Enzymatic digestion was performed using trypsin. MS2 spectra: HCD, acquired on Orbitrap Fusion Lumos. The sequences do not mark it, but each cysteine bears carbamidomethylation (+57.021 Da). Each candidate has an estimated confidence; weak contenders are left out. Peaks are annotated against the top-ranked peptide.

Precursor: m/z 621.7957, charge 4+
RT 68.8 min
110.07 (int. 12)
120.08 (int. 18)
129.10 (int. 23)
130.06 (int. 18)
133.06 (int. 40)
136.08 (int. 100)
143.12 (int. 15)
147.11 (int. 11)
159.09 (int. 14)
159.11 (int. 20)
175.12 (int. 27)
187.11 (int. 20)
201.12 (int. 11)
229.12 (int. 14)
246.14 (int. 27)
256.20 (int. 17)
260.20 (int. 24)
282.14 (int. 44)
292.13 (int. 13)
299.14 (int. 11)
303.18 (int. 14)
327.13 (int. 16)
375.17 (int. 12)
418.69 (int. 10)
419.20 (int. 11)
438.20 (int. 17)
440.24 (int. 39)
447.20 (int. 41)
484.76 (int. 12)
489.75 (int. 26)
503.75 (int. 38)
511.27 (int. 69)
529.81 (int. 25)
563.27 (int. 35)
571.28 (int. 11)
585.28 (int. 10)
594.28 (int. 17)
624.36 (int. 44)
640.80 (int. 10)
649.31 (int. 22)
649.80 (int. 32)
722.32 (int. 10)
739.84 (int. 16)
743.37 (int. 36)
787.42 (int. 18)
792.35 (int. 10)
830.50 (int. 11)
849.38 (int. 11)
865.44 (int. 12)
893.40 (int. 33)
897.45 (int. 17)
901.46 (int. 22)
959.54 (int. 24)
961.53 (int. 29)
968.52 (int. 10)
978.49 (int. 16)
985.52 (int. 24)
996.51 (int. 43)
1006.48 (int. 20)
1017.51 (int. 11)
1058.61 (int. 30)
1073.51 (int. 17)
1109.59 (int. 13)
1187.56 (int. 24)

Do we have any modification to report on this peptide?
The answer is no.

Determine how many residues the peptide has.
21 residues long.

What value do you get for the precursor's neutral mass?
2483.154 Da. Working: subtract the proton mass 1.00728 from the m/z, then multiply by 4.

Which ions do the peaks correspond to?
{"110.07": "immonium H", "136.08": "immonium Y", "159.09": "immonium W", "175.12": "y1+", "282.14": "b5++", "292.13": "internal YQ", "303.18": "y2+", "375.17": "b6++", "418.69": "b7++", "438.20": "b8-H2O++", "440.24": "y3+", "447.20": "b8++", "503.75": "b9++", "511.27": "y4+", "563.27": "b5+", "585.28": "b10++", "594.28": "y10++", "624.36": "y5+", "640.80": "b11-NH3++", "649.31": "b11++", "649.80": "y11-NH3++", "739.84": "y12++", "787.42": "y6+", "792.35": "b14++", "849.38": "b15++", "893.40": "b8+", "901.46": "y7+", "978.49": "a9+", "1006.48": "b9+", "1073.51": "y9+", "1187.56": "y10+"}

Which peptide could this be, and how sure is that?
- HRGPDWSGLYQNGDNYLAHQR (99%)

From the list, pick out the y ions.
y1, y2, y3, y4, y5, y6, y7, y9, y10 and y12.

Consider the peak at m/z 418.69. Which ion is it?
Peak at m/z 418.69, assigned b7++: the first 7 residues (HRGPDWS), charge 2+.

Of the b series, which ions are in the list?
b5, b6, b7, b8, b9, b10, b11, b14 and b15.